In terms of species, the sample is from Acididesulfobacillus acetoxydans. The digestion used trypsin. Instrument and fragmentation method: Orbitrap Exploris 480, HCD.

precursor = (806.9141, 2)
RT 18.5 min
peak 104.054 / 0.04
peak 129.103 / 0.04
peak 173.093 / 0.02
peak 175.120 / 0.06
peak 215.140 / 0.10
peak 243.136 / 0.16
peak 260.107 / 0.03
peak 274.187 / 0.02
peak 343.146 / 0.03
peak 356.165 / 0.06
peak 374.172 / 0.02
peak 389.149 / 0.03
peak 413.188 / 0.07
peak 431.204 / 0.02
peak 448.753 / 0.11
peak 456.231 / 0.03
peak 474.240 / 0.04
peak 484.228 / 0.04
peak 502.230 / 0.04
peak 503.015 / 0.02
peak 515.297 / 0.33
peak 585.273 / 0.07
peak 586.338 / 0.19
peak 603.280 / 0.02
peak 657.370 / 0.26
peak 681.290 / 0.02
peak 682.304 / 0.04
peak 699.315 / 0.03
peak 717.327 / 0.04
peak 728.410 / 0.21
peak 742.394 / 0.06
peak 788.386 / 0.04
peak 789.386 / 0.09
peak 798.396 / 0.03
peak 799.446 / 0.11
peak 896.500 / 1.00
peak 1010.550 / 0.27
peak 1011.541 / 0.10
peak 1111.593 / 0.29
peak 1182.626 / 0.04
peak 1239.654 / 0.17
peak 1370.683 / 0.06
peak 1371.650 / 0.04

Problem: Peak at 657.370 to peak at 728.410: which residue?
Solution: Delta = 71.040; match: alanine (A) (residue mass 71.037).

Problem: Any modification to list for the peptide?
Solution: No modifications to list.

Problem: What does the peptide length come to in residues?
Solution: 17 residues in total.

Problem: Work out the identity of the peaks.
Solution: y1 175.120 | y2 274.187 | y5 515.297 | y6 586.338 | y7 657.370 | y8 728.410 | y9 799.446 | y10 896.500 | y10 2+ 448.753 | y11 1010.550 | y12 1111.593 | y13 1182.626 | y14 1239.654 | y15 1370.683 | y16 2+ 742.394 | b2 243.136 | b3 374.172 | b4 431.204 | b5 502.230 | b6 603.280 | b7 717.327 | b3-H2O 356.165 | b4-H2O 413.188 | b5-H2O 484.228 | b6-H2O 585.273 | b7-H2O 699.315 | a2 215.140 | a5 474.240 | p-NH3 2+ 798.396 | int(AT) 173.093 | int(MGA) 260.107 | immonium M 104.054

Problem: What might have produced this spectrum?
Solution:
  ELMGATNPAAAAPGSVR: 99%

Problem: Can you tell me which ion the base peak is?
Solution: m/z 896.500 = y10; the last 10 residues (PAAAAPGSVR), charge 1+.